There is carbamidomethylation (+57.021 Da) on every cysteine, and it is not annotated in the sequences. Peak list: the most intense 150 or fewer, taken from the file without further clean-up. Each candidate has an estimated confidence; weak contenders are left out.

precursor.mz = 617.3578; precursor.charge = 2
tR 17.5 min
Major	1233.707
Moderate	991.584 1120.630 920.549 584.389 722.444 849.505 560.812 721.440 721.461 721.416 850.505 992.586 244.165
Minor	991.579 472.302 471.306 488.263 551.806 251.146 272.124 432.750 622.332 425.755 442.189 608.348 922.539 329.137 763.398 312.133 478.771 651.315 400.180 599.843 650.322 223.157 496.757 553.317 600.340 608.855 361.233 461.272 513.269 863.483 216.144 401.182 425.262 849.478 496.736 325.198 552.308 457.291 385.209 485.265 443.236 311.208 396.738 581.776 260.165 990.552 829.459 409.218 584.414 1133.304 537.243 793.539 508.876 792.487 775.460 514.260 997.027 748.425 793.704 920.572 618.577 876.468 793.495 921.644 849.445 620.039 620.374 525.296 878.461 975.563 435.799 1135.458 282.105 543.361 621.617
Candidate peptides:
* IEAAGAHLARPK 99%
Mods: none
Calculated monoisotopic mass: 1232.6990 Da
Share of listed intensity explained: 57%
Backbone bonds with an ion: 9 of 11
Source protein: peptidoglycan glycosyltransferase (pbpZ, A0A0H3CCU5)
Position in protein: 460-471
Organism: Caulobacter vibrioides
Neutral mass: 1232.701 Da
Annotation: 244.165 y2 +PK, 471.306 y4 +AR, 584.389 y5 +L, 721.440 y6 +H, 361.233 y6^2, 792.487 y7 +A, 396.738 y7^2, 849.505 y8 +G, 425.262 y8^2, 920.549 y9 +A, 991.579 y10 +A, 1120.630 y11 +E, 560.812 y11^2, 385.209 b4, 513.269 b6 +GA, 650.322 b7 +H, 763.398 b8 +L, 990.552 b10 +AR, 775.460 y7-17, 551.806 y11-18^2, 622.332 a7, 608.348 parent-18^2, 1233.707 parent, 272.124 EAA internal, 325.198 ARP internal, 552.308 y11-18^2 iso1, 793.495 y7 iso1, 850.505 y8 iso1

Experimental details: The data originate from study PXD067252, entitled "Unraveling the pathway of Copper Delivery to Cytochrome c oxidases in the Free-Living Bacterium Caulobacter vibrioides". The sample was prepared from Caulobacter vibrioides NA1000. The proteins underwent trypsin digestion. Source instrument: timsTOF Pro.